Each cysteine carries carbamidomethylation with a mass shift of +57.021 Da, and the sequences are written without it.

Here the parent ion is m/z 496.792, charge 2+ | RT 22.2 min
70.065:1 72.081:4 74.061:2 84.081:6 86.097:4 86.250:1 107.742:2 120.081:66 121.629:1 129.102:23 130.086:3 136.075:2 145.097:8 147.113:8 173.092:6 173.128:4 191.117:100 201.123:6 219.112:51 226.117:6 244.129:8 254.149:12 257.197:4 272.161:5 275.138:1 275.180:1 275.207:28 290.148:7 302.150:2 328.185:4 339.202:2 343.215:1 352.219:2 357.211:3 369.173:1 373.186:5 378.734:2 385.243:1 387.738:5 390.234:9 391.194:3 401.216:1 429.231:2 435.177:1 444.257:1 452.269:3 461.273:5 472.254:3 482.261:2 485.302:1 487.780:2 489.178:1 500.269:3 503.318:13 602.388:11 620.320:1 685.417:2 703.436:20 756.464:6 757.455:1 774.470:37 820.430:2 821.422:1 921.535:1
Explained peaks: 147.113 y_1 +K, 275.207 y_2 +K, 390.234 y_3 +D, 503.318 y_4 +L, 602.388 y_5 +V, 703.436 y_6 +T, 352.219 y_6^2, 774.470 y_7 +A, 387.738 y_7^2, 921.535 y_8 +F, 461.273 y_8^2, 219.112 b_2 +AF, 290.148 b_3 +A, 391.194 b_4 +T, 129.102 y_1-18, 130.086 y_1-17, 257.197 y_2-18, 485.302 y_4-18, 685.417 y_6-18, 343.215 y_6-18^2, 756.464 y_7-18, 757.455 y_7-17, 378.734 y_7-18^2, 452.269 y_8-18^2, 373.186 b_4-18, 472.254 b_5-18, 191.117 a_2, 487.780 p-18^2, 145.097 internal AT-28, 173.092 internal AT, 173.128 internal TV-28, 201.123 internal TV, 244.129 internal DK, 254.149 internal ATV-18, 272.161 internal ATV, 328.185 internal VLD, 357.211 internal LDK, 385.243 internal ATVL, 429.231 internal TVLD, 72.081 Imm-V, 74.061 Imm-T, 84.081 Imm-K-17, 86.097 Imm-L/I, 120.081 Imm-F
Peptide call: AFATVLDKK (confidence 99%)
Modified residues: none
Formula: C46H77N11O13
Calculated monoisotopic mass: 991.5702 Da
Intensity explained: 93%
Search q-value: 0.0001
Protein match: Elongation factor 1-gamma (ASPBRDRAFT_132450, A0A1L9UBW1)
Position in protein: 174-182
Protein's organism: Aspergillus brasiliensis

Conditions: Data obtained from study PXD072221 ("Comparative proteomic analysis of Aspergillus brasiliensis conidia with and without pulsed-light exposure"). Origin (species): Aspergillus brasiliensis CBS 101740. Experimental condition: strain: CBS 101740; material: conidia; treatment: pulsed light; dose: 1.24 J/cm2. The sample was digested using trypsin. Run on Q Exactive HF.